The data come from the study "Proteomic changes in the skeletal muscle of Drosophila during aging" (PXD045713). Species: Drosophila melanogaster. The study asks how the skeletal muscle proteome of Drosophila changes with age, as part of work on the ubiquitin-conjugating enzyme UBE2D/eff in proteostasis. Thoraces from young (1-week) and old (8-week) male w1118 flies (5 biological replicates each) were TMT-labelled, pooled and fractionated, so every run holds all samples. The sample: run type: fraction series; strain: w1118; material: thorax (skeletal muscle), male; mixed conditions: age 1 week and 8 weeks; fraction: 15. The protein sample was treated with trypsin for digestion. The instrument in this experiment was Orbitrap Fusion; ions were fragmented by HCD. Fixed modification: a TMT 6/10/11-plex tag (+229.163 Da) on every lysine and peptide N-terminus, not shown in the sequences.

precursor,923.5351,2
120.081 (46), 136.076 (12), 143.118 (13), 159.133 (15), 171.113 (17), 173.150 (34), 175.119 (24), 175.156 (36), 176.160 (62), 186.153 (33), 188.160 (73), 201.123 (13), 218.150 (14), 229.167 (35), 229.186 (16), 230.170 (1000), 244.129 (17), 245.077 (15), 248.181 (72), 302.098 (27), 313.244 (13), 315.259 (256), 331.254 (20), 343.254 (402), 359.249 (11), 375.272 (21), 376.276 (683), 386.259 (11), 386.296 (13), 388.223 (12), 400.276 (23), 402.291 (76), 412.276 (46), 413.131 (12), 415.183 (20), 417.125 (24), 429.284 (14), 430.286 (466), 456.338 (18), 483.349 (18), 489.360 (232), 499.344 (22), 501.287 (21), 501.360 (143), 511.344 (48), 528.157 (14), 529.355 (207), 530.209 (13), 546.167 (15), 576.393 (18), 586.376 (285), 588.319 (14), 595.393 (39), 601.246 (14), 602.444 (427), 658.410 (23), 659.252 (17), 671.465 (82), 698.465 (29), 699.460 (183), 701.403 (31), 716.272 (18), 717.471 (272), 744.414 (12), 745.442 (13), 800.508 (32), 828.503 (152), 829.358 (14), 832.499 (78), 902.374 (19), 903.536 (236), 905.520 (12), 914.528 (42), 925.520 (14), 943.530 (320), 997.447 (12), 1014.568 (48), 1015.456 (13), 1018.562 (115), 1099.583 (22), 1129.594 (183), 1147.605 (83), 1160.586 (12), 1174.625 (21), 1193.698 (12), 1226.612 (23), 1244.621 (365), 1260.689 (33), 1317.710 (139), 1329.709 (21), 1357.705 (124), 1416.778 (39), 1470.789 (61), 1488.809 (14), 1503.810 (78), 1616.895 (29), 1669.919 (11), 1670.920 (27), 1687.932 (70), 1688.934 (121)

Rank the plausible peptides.
LSVGLEDADDLIK, 99%

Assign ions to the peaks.
230.170: whole tag
376.276: y1
430.286: b2
602.444: y3
343.254: b1
1244.621: b10
943.530: b7
586.376: b4
717.471: y4
315.259: a1
903.536: y6
489.360: y2
529.355: b3
1129.594: b9
699.460: b5
828.503: b6
501.360: a3
1317.710: y10
1357.705: b11
1018.562: y7
1147.605: y8
671.465: a5
832.499: y5
1503.810: y12
402.291: a2
1470.789: b12
511.344: b3-H2O
1014.568: b8
412.276: b2-H2O
914.528: p-H2O++
1416.778: y11
1260.689: y9
800.508: a6
302.098: DAD internal
417.125: DADD internal
1226.612: b10-H2O
1329.709: a11
415.183: GLED internal
244.129: SVG internal
171.113: GL internal
245.077: ED internal
925.520: b7-H2O
143.118: GL-CO internal
359.249: y1-NH3

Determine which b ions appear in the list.
b1, b2, b3, b4, b5, b6, b7, b8, b9, b10, b11 and b12.

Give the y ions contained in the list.
y1, y2, y3, y4, y5, y6, y7, y8, y9, y10, y11 and y12.

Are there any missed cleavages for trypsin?
It has none.